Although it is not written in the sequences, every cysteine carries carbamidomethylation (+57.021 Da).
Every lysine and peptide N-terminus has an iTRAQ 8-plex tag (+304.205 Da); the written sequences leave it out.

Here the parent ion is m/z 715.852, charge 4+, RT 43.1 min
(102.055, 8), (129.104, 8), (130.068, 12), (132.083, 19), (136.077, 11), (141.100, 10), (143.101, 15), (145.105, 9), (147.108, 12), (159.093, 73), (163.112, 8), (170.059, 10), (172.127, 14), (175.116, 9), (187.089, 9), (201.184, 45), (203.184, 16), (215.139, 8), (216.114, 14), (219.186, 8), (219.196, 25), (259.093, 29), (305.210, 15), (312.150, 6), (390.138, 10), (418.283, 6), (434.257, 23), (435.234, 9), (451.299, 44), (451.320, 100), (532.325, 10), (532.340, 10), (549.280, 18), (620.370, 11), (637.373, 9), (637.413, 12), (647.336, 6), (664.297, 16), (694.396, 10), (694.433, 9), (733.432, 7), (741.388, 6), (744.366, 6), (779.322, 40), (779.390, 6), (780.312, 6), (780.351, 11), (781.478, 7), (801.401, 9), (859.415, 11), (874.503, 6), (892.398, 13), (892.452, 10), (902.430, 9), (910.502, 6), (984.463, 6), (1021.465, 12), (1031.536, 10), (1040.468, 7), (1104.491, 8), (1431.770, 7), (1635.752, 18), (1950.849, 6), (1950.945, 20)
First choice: EDDDLETLERDVSEESGWK
Match confidence: almost certain, 99%
Other contenders: n/a
Elemental formula: C107[13C]14H190N30[15N]2O47
Share of listed intensity explained: 45%
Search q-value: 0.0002
Precursor neutral mass: 2859.379 Da
Order not fixed by the main ion series: L5-E6, T7-D11, V12-E14, G17-W18
Peak identities: 451.320 = y1+, 159.093 = imm(W), 779.322 = b4+, 259.093 = int. EE, 434.257 = b1+, 1950.945 = b14+, 549.280 = b2+, 1635.752 = b11+, 664.297 = b3+, 1021.465 = b6+, 620.370 = y2-NH3+, 859.415 = b12-NH3++, 902.430 = b13-H2O++, 694.433 = y3+, 215.139 = int. TL, 102.055 = imm(E), 1104.491 = b7-H2O+, 1040.468 = b15++, 910.502 = y5+

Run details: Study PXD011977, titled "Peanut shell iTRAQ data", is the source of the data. Sample from Arachis hypogaea. Recorded for this sample: run type: fraction series; material: shell; extract: high-pH reversed-phase peptide fraction; itraq channels: mixed treatment conditions. Peptides were generated by digestion with trypsin. Spectrometer: TripleTOF 5600.